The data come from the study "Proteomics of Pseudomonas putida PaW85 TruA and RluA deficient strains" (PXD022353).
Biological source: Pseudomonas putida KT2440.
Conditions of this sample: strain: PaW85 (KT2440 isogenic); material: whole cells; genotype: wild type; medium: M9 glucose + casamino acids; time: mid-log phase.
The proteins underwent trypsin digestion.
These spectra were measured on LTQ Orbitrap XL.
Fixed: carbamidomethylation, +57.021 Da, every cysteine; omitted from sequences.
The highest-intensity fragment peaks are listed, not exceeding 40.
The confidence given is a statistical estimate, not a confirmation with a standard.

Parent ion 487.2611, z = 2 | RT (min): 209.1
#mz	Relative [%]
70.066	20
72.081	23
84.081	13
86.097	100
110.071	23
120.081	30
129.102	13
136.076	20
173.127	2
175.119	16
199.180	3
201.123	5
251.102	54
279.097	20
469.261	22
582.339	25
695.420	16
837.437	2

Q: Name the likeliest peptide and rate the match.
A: DYLIFFR
P(correct): 0.98
Competing matches: none close

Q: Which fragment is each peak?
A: 86.10 = immonium L/I, 120.08 = immonium F, 136.08 = immonium Y, 175.12 = y1, 251.10 = a2, 279.10 = b2, 469.26 = y3, 582.34 = y4, 695.42 = y5

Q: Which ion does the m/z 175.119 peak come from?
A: Identity of m/z 175.119: y1 - the last residue (R), charge 1+.

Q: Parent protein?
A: histidine kinase (PP_3364, Q88HJ2), residues 425 to 431.